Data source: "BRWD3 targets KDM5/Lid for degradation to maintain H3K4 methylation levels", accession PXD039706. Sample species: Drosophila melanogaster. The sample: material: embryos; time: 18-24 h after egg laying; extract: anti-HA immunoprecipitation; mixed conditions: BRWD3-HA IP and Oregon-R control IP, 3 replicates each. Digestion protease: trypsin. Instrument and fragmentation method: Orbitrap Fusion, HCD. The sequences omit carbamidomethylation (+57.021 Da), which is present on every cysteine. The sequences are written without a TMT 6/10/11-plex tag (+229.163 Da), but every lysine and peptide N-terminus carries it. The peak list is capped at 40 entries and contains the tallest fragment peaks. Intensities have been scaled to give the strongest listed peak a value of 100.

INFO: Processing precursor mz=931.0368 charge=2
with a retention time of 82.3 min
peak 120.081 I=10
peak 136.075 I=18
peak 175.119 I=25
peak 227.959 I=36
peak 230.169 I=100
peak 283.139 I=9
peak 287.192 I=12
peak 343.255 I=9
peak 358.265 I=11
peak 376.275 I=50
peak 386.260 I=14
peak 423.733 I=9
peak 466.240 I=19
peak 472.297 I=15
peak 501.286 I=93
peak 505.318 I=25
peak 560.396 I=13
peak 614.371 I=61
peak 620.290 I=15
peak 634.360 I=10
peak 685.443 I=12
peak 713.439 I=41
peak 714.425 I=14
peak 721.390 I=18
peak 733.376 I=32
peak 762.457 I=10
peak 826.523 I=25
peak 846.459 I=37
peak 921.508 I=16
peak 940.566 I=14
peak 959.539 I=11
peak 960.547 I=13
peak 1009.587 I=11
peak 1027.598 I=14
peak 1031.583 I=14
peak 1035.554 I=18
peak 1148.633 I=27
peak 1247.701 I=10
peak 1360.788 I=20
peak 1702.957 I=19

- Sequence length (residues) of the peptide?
  It contains 13 residues.

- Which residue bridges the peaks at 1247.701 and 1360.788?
  Observed difference: 113.087. Matching residue: leucine or isoleucine (L/I). Residue mass: 113.084.

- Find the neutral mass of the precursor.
  Applying (m/z − 1.00728) × 2 yields 1860.059 Da.

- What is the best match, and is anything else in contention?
  GVDLVLNSLSEEK
Posterior probability: 0.99

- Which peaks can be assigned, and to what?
  230.169 -> whole tag, 287.192 -> b1, 358.265 -> a2, 376.275 -> y1, 386.260 -> b2, 501.286 -> b3, 505.318 -> y2, 614.371 -> b4, 634.360 -> y3, 685.443 -> a5, 713.439 -> b5, 721.390 -> y4, 826.523 -> b6, 921.508 -> y6, 940.566 -> b7, 1009.587 -> b8-H2O, 1027.598 -> b8, 1035.554 -> y7, 1148.633 -> y8, 1247.701 -> y9, 1360.788 -> y10

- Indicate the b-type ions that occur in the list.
  b1, b2, b3, b4, b5, b6, b7 and b8.

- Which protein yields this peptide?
  Fatty acid synthase (FASN1, B7Z001), residues 1769 to 1781.